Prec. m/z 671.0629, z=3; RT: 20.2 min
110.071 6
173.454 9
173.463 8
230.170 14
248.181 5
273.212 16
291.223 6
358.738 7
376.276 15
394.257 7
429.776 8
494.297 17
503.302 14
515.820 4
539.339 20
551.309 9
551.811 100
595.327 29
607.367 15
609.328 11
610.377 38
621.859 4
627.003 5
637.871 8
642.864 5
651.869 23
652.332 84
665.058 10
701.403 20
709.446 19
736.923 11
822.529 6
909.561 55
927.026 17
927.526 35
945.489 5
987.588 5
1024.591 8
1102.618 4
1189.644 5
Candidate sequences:
1. (tmt)-K(tmt)EAAEN(deam)SLVAYK(tmt) (prob. 99%)
Chemical formula: C82[13C]12H154N17[15N]3O27; Calculated monoisotopic mass: 2010.1606 Da; Mass error: +3.1 ppm; Intensity explained: 62%; Bond coverage: 10 of 11; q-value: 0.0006; Protein match: 14-3-3 protein epsilon (YWHAE, P62258); Residues: 142-153; Protein's organism: Homo sapiens; Neutral mass: 2010.167 Da; Order taken from the database: K1-E2
Marked peaks:
551.81: b6(2+)
909.56: y6
610.38: y3
595.33: b7(2+)
651.87: b8(2+)
539.34: y2
701.40: b9(2+)
709.45: y4
494.30: b5(2+)
376.28: y1
230.17: whole tag
736.92: b10(2+)
665.06: prec-H2O(3+)
1024.59: y7
429.78: b4(2+)
394.26: b3(2+)
358.74: b2(2+)
822.53: y5
987.59: b5
1189.64: b7
642.86: b8-H2O(2+)
1102.62: b6

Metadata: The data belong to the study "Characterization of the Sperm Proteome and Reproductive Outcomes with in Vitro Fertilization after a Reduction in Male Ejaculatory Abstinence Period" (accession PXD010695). The sample derives from Homo sapiens. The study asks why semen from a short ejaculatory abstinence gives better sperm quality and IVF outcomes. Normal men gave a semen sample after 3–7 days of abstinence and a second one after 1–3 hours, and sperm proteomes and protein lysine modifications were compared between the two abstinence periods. Conditions of this sample: material: sperm from semen; clinical group: normal. Digestion was done with trypsin. Fragmentation by HCD; spectra measured on Orbitrap Fusion.